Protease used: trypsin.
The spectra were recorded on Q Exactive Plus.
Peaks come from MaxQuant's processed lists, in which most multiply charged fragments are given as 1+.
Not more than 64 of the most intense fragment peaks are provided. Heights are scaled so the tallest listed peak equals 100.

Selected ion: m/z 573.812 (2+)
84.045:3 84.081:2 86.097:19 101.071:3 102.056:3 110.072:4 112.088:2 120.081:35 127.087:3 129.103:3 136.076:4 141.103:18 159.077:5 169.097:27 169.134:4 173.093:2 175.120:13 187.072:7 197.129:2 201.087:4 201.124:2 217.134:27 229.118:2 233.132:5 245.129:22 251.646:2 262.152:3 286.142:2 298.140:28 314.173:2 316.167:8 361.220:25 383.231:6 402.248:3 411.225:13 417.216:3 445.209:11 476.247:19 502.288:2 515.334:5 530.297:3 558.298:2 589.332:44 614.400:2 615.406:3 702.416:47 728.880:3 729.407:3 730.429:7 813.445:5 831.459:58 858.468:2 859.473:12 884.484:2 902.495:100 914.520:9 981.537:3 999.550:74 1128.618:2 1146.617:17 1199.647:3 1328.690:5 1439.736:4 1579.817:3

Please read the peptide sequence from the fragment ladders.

The neutral mass calculated from the precursor m/z 573.812 and charge 2+ is 1145.609 Da.

y ions: C-terminus first, starting mass water plus a proton (19.018):
y1 175.120: +156.102 = R
y2 262.152: +87.032 = S
y3 361.220: +99.068 = V
y4 476.247: +115.027 = D
y5 589.332: +113.085 = L/I
y6 702.416: +113.084 = L/I
y7 831.459: +129.043 = E
y8 902.495: +71.036 = A
y9 999.550: +97.055 = P
Final y -> MH+: 147.07 = F

Reading from the N-terminal end, the b series starts at a proton (1.007):
b2 245.129: +244.122 = a gap (could be F + P, or L/I + M, in either order)
b3 316.167: +71.038 = A
b4 445.209: +129.042 = E
b5 558.298: +113.089 = L/I

Record: peptide FPAEIIDVSR, matched; mass 1145.608 Da, calculated. These steps cannot tell L from I.

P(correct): 0.99
Peak identities: Imm-E-H2O 84.05, Imm-L/I 86.10, Imm-E 102.06, Imm-R-NH3 112.09, Imm-F 120.08, int. PA-CO 141.10, int. PA 169.10, int. AE-CO 173.09, y(1) 175.12, int. AE 201.09, int. ID-CO 201.12, a(2) 217.13, int. ID 229.12, b(2) 245.13, y(2) 262.15, int. PAE 298.14, int. AEI 314.17, b(3) 316.17, y(3) 361.22, int. PAEI 411.23, a(4) 417.22, b(4) 445.21, y(4) 476.25, a(5) 530.30, b(5) 558.30, y(5) 589.33, y(6) 702.42, y(7)-H2O 813.45, y(7) 831.46, y(8)-H2O 884.48, y(8) 902.50, y(9)-H2O 981.54, y(9) 999.55, prec 1146.62